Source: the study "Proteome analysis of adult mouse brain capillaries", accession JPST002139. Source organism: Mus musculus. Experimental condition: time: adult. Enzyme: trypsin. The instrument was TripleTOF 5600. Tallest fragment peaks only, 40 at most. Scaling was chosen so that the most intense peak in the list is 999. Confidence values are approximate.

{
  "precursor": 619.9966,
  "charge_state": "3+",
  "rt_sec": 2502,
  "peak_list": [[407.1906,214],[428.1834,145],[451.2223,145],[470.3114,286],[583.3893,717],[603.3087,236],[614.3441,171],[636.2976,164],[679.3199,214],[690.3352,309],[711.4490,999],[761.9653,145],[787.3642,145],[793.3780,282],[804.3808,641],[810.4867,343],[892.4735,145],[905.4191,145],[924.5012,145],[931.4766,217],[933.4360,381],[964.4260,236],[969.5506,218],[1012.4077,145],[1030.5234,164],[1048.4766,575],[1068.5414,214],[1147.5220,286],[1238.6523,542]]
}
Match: RVITIQVDENSPVEMK (prob. 0.99)
PTMs: none | Chemical formula: C79H136N22O27S | Mass error: +0.7 ppm | Organism: Mus musculus | Order taken from the database: R1-T4, P12-V13, E14-K16
Peak annotations: 407.1906 y3, 470.3114 b4, 583.3893 b5, 603.3087 y5, 690.3352 y6, 711.4490 b6, 787.3642 y7-17, 793.3780 y14-17(2+), 804.3808 y7, 933.4360 y8, 1048.4766 y9, 1147.5220 y10, 1238.6523 b11-17